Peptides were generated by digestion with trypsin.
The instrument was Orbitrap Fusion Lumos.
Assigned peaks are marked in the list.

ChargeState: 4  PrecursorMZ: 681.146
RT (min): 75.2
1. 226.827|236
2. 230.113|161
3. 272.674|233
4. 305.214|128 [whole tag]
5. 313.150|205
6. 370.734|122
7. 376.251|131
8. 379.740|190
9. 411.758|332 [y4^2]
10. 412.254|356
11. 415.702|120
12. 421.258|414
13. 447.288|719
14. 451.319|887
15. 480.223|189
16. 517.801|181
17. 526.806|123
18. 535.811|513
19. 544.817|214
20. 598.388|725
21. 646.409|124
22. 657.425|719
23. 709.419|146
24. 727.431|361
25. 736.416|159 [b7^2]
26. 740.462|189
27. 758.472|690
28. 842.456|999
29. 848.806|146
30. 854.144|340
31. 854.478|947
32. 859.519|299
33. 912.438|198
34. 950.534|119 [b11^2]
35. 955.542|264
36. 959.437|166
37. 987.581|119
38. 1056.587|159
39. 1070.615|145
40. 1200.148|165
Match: (tmtpro)-EIK(tmtpro)EAYEVLTDSQK(tmtpro)R
Probability: 60%
Likely interfering peptide: (tmtpro)-AAPLTTQTIDEFK(tmtpro) (3+, m/z 681.73): 447.288 b2; 451.319 y1; 598.388 y2; 657.425 b4; 727.431 y3; 758.472 b5; 842.456 y4; 859.519 b6; 955.542 y5; 987.581 b7; 1056.587 y6